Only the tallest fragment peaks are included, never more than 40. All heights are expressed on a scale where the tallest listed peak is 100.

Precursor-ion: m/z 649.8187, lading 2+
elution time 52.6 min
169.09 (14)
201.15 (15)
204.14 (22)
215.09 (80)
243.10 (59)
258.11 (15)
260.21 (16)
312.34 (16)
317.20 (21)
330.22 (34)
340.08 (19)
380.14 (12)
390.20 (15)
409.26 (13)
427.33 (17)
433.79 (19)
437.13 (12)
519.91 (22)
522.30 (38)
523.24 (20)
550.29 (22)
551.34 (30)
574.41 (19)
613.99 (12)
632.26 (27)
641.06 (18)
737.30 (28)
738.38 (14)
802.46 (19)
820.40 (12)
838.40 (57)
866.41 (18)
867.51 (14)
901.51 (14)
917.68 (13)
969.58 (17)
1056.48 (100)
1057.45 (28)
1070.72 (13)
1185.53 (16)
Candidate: LESMTYEQLK(cam)
Estimated confidence: favoured
Alternative assignments: LESMTYE(cam)QLK (outside chance)
Measured neutral mass: 1297.623 Da
Explained peaks under the best match: {"y8": 1056.48, "a2": 215.09, "b2": 243.10, "y6": 838.40, "b3": 330.22, "y8 iso1": 1057.45, "y5": 737.30, "y1": 204.14, "y8-H2O^2": 519.91, "y2": 317.20, "y4": 574.41, "p-H2O^2": 641.06, "y3-H2O": 427.33, "y7": 969.58, "y9": 1185.53, "y5 iso1": 738.38, "y6-H2O": 820.40}

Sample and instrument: The sample was sourced from Danio rerio. The study characterises extracellular vesicles (exosomes) in zebrafish using CD63-pHluorin as a marker. EVs from cultured zebrafish fibroblasts were profiled first. Then EVs from dissociated 3 dpf embryos expressing CD63-pHluorin in the yolk syncytial layer were enriched by GFP-trap and compared with a background pull-down from non-expressing control embryos. Sample conditions: material: extracellular vesicles. Peptides were produced with trypsin as the protease. Fragment spectra were generated by HCD and measured on LTQ Orbitrap. Fragment masses are of low resolution, good to about 0.5 m/z.